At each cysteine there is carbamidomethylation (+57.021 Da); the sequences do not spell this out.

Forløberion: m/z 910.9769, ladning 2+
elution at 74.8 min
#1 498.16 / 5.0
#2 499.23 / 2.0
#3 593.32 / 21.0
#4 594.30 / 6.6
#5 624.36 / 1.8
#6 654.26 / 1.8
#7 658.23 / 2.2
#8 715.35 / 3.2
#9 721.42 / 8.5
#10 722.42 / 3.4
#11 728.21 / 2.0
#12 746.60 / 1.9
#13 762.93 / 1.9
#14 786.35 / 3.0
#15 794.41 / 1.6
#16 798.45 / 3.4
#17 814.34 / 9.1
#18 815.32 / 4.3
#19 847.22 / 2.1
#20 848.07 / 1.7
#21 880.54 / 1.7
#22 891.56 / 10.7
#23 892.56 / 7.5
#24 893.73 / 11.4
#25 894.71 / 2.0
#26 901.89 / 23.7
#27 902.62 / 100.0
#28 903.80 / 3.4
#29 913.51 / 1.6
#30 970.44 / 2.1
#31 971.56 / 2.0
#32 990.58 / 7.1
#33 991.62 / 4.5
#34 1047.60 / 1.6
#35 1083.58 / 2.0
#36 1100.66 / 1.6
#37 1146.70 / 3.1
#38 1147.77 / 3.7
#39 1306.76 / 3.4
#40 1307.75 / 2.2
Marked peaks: 498.16 = b5-NH3; 499.23 = b5-NH3 isotope; 593.32 = y5; 594.30 = y5 isotope; 658.23 = b6-NH3; 715.35 = b7-NH3; 721.42 = y6; 722.42 = y6 isotope; 798.45 = y15++; 814.34 = b8-NH3; 815.32 = b8-NH3 isotope; 891.56 = y8; 892.56 = y8 isotope; 901.89 = precursor-H2O++; 970.44 = b10-NH3; 990.58 = y9; 991.62 = y9 isotope; 1083.58 = b11-NH3; 1100.66 = b11; 1146.70 = y11; 1306.76 = y12
Best hit: QPAAFCGVVGLKPTYGR
Match probability: 99%
Runners-up: none found
Molecular formula: C82H129N23O22S
Monoisotopic mass: 1819.9403 Da
Precursor error: -0.6 ppm
Share of listed intensity explained: 48%
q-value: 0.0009
Source protein: Glutamyl-tRNA(Gln) amidotransferase subunit A (gatA, A0A7V9ZA08)
Residues: 181-197
Neutral mass: 1819.939 Da
Order taken from the database: Q1-P2, A3-F5, G7-V8, G10-L11, P13-R17

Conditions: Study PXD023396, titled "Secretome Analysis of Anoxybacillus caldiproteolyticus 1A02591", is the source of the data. The origin of the sample is Thermaerobacillus caldiproteolyticus. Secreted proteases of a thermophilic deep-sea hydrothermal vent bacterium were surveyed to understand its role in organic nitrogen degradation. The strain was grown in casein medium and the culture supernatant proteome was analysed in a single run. Culture supernatant after 12 h at 55°C in casein medium; proteins precipitated with TCA/acetone, denatured in guanidine-HCl, reduced, alkylated, trypsin digested, ZipTip C18 desalted; LC-MS/MS on LTQ Orbitrap Elite. Protein digestion was performed with trypsin. Which instrument and fragmentation? LTQ Orbitrap Elite and CID. Low-resolution MS/MS; allow 0.5 m/z on fragment masses.